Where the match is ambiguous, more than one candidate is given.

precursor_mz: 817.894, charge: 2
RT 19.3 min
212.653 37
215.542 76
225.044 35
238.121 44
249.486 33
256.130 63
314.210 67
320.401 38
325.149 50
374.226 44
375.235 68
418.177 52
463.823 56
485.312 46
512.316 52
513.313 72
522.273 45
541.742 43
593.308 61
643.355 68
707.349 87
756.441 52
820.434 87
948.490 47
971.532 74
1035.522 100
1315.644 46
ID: GPTSQESQLNAM[+15.9949]K[+72.0211]R
Match probability: 0.90
Calculated mass: 1633.7730 Da | Share of listed intensity explained: 55% | Bond coverage: 8 of 13 | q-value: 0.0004 | Organism: Homo sapiens
Fragment ions: 238.121 (b3-H2O); 256.130 (b3); 325.149 (b4-H2O); 375.235 (y2); 522.273 (y3); 593.308 (y4); 643.355 (y5-CH4SO); 707.349 (y5); 756.441 (y6-CH4SO); 820.434 (y6); 948.490 (y7); 971.532 (y8-CH4SO); 1035.522 (y8)

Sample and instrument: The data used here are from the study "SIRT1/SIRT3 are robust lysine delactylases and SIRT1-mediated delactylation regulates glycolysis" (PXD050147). Taxonomy: Homo sapiens. Sample details: strain: HepG2; material: cells; health: hepatoblastoma; genotype: SIRT1 knockout; extract: lysine lactylation peptide enrichment (pan anti-Kla). Enzyme: trypsin. Mass spectrometer: Q Exactive HF. Fragmentation method: HCD.